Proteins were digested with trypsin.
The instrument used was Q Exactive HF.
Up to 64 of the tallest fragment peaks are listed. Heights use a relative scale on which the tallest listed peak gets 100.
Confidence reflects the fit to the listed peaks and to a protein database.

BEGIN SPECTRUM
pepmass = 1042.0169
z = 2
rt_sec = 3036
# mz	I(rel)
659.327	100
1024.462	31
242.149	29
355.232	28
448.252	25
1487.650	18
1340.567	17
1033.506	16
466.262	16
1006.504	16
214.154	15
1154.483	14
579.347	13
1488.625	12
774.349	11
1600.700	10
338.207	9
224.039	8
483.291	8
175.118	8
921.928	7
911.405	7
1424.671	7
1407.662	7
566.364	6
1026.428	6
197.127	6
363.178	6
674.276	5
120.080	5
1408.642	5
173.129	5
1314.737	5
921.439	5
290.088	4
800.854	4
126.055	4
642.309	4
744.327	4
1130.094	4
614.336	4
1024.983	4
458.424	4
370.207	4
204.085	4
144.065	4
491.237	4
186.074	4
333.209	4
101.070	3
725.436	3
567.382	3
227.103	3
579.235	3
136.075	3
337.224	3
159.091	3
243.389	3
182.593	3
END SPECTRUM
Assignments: y1+ +R 175.118, y3+ +GM 363.178, y4+ +Q 491.237, y6+ +PA 659.327, y7+ +D 774.349, y8+ +H 911.405, y10+ +EN 1154.483, y11+ +W 1340.567, y12+ +F 1487.650, y12++ 744.327, y13+ +L 1600.700, y13++ 800.854, y15++ +LQ 921.439, b2+ +QL 242.149, b3+ +L 355.232, b4+ +Q 483.291, b11+ 1424.671, y6-NH3+ 642.309, b3-H2O+ 337.224, b3-NH3+ 338.207, b4-NH3+ 466.262, b5-NH3+ 579.347, b6-H2O+ 725.436, b11-NH3+ 1407.662, a1+ 101.070, a2+ 214.154, precursor-NH3++ 1033.506, imm. F 120.080, imm. W 159.091
Proposed peptides: {"QLLQLFWENHDPAQGMR": 0.98}
Calculated mass: 2082.0105 Da | Matched intensity: 65% | Cleavages seen: 12 of 16 | Neutral mass: 2082.019 Da | Residues the ladder does not order: Q1-L2, E8-N9, P12-A13, G15-M16